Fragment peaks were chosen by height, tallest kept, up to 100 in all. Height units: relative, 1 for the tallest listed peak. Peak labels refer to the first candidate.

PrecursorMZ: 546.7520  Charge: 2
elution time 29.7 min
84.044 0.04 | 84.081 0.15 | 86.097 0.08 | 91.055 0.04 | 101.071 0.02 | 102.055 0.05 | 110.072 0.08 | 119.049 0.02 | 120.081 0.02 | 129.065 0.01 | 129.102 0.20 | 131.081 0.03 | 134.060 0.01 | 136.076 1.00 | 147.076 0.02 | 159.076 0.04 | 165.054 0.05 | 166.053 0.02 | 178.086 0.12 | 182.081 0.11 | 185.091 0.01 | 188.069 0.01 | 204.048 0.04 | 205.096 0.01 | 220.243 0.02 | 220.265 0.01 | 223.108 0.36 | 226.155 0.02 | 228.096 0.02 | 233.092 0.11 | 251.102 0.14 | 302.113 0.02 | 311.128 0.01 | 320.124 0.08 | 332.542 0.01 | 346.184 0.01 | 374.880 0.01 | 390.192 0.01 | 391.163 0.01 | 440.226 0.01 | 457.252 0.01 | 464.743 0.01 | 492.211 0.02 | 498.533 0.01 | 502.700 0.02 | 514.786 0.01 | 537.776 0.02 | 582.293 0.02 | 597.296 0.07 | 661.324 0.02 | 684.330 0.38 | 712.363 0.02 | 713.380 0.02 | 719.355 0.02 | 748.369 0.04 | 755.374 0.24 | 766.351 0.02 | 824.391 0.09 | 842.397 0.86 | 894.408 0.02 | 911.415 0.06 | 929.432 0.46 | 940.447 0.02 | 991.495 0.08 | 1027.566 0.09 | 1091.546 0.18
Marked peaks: y1 +Y (182.081), y5 (597.296), y6 +S (684.330), y7 +A (755.374), y8 +S (842.397), y9 +S (929.432), b2 +YS (251.102), b9 (911.415), y8-H2O (824.391), b2-H2O (233.092), b3-H2O (320.124), b4-H2O (391.163), a2 (223.108), internal SA-CO (131.081), internal SA (159.076), immonium Y (136.076)
Candidate sequences:
1. YSSASTRGTY [0.99]
Modifications: none
Calculated mass: 1091.4884 Da
Mass error: +1.0 ppm
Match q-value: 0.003
Protein: Golgin subfamily A member 3 (GOLGA3, Q08378)
Position in protein: 320-329
Order not fixed by the main ion series: T6-T9

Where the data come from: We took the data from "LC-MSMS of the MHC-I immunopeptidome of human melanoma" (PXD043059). The analysed material came from Homo sapiens. Sample conditions: extract: MHC class I immunoprecipitated peptides. Protease: none. MS/MS acquired on orbitrap.